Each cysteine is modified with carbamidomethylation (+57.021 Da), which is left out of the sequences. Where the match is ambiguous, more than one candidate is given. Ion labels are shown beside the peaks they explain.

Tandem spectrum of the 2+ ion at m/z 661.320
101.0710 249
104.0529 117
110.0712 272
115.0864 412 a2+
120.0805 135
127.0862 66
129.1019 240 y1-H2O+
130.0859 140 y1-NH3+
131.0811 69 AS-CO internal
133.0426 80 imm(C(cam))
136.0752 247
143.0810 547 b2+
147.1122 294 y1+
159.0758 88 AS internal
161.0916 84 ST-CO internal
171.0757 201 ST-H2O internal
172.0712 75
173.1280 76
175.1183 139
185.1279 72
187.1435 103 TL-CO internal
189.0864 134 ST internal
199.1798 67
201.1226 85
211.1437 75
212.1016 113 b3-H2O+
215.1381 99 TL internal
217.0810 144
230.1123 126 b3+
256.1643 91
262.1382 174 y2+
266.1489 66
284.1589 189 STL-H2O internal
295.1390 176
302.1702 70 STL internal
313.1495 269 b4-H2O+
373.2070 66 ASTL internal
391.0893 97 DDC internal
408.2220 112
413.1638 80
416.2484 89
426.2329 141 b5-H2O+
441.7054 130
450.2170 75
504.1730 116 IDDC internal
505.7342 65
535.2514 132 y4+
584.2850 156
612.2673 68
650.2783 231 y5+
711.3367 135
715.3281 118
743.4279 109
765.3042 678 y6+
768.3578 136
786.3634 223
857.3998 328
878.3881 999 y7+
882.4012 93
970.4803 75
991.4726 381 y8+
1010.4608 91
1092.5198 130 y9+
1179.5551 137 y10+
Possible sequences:
1) AASTLIDDCIDK (confident)
Elemental formula: C54H92N14O22S
Monoisotopic mass: 1320.6231 Da
Cleavages seen: 9 of 11
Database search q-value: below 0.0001
Taxon: Sparus aurata

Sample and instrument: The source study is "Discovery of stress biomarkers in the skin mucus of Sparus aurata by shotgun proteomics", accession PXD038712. Biological source: Sparus aurata. Sample details: material: skin mucus; treatment: hypoxia. Proteolytic enzyme: trypsin. The instrument in this experiment was Q Exactive.